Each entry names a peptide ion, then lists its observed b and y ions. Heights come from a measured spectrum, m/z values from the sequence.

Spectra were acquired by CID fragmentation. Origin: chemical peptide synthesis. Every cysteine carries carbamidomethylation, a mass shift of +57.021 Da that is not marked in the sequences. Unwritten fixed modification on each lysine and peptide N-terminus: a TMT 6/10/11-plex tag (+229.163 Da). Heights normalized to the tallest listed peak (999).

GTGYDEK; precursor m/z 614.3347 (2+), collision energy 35
287.192/60 b1,
376.276/320 y1,
388.239/90 b2,
392.208/10 y4 2+,
445.261/70 b3,
471.243/30 y6 2+,
505.318/899 y2,
608.324/90 b4,
620.345/40 y3,
723.351/999 b5,
783.409/50 y4,
840.430/130 y5,
852.394/180 b6,
941.478/70 y6

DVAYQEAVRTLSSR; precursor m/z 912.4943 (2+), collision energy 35
345.197/60 b1,
444.266/30 b2,
445.264/20 y8 2+,
515.303/30 b3,
563.315/40 y5,
678.366/40 b4,
681.864/10 b10 2+,
690.865/30 y12 2+,
738.406/20 b11 2+,
740.399/999 y13 2+,
781.922/20 b12 2+,
806.425/50 b5,
825.438/80 b13 2+,
889.521/60 y8,
935.467/60 b6,
1006.504/30 b7,
1105.573/30 b8,
1146.623/10 y10,
1261.674/20 b9,
1479.791/10 y13,
1649.870/30 b13

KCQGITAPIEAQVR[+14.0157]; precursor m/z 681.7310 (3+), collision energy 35
288.203/10 y2,
294.218/30 b1 2+,
374.233/60 b2 2+,
413.743/60 y7 2+,
416.262/20 y3,
438.262/260 b3 2+,
449.261/10 y8 2+,
466.773/480 b4 2+,
487.299/310 y4,
523.315/799 b5 2+,
573.839/709 b6 2+,
587.428/150 b1,
609.357/799 b7 2+,
616.341/160 y5,
648.867/30 y12 2+,
657.884/110 b8 2+,
714.426/170 b9 2+,
729.425/90 y6,
747.459/10 b2,
778.947/659 b10 2+,
814.466/250 b11 2+,
826.478/999 y7,
875.517/20 b3,
878.495/400 b12 2+,
897.515/280 y8,
928.029/160 b13 2+,
932.539/30 b4,
998.563/470 y9,
1045.623/70 b5,
1111.647/40 y10,
1146.671/50 b6,
1168.668/90 y11,
1217.708/120 b7,
1296.727/10 y12,
1456.758/20 y13

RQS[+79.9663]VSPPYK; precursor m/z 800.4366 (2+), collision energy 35
367.226/20 y4 2+,
376.276/180 y1,
386.271/80 b1,
390.702/20 b4 2+,
460.276/30 y6 2+,
482.744/290 b6 2+,
514.330/40 b2,
531.271/30 b7 2+,
539.339/30 y2,
612.802/180 b8 2+,
636.392/100 y3,
681.328/30 b3,
733.445/999 y4,
780.397/190 b4,
820.477/200 y5,
867.429/100 b5,
919.545/130 y6,
964.481/20 b6,
1086.543/30 y7,
1224.598/40 b8

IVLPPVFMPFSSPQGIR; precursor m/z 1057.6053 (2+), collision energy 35
343.254/100 b1,
442.323/240 b2,
555.407/430 b3,
570.336/10 y5,
652.460/20 b4,
780.406/190 y14 2+,
848.581/20 b6,
988.521/80 y9,
995.649/20 b7,
1119.562/50 y10,
1126.690/30 b8,
1266.630/50 y11,
1365.698/10 y12,
1462.751/100 y13,
1544.875/10 b12,
1559.804/999 y14,
1672.888/130 y15,
1771.956/90 y16

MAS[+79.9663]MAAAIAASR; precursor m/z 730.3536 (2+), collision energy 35
262.151/30 y2,
330.195/20 y7 2+,
333.188/150 y3,
361.211/240 b1,
404.225/300 y4,
431.234/529 y9 2+,
432.248/410 b2,
514.733/30 y10 2+,
517.309/190 y5,
550.252/10 y11 2+,
588.346/310 y6,
599.246/90 b3,
659.383/430 y7,
801.324/220 b5,
861.461/999 y9,
872.361/210 b6,
943.398/240 b7,
1028.459/330 y10,
1056.482/240 b8,
1099.497/110 y11,
1127.519/70 b9,
1198.556/70 b10,
1285.588/130 b11

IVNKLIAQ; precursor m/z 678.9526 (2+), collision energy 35
343.254/80 b1,
442.323/40 b2,
444.282/10 y4,
457.315/150 b4 2+,
513.857/569 b5 2+,
556.366/140 b3,
570.399/999 b6 2+,
605.918/549 b7 2+,
801.540/30 y5,
913.624/20 b4,
915.582/70 y6,
1014.651/130 y7,
1026.708/20 b5,
1139.792/20 b6,
1210.829/10 b7

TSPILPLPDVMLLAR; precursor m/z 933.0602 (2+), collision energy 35
331.218/100 b1,
359.240/10 y3,
418.250/190 b2,
472.324/20 y4,
515.303/10 b3,
603.365/30 y5,
628.387/350 b4,
702.433/529 y6,
724.439/10 y13 2+,
741.471/649 b5,
767.955/20 y14 2+,
817.460/20 y7,
838.524/30 b6,
914.513/220 y8,
951.608/180 b7,
1027.597/30 y9,
1124.650/999 y10,
1163.687/280 b9,
1237.734/220 y11,
1262.756/30 b10,
1350.818/40 y12,
1393.796/40 b11,
1447.870/500 y13,
1506.880/40 b12,
1534.903/210 y14,
1619.964/20 b13,
1691.001/60 b14

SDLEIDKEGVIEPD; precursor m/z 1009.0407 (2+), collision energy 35
432.229/60 b2,
545.313/10 b3,
558.311/10 y8 2+,
615.824/10 y9 2+,
629.314/10 y6,
630.366/30 b7 2+,
672.366/10 y10 2+,
674.356/50 b4,
694.887/70 b8 2+,
723.398/110 b9 2+,
736.888/20 y11 2+,
758.357/100 y7,
772.932/270 b10 2+,
787.440/40 b5,
793.430/10 y12 2+,
829.474/460 b11 2+,
850.943/30 y13 2+,
893.996/999 b12 2+,
902.467/260 b6,
942.522/280 b13 2+,
1115.615/110 y8,
1230.641/30 y9,
1259.725/20 b7,
1343.726/20 y10,
1388.767/20 b8,
1544.857/20 b10,
1585.852/30 y12,
1657.941/20 b11,
1786.984/20 b12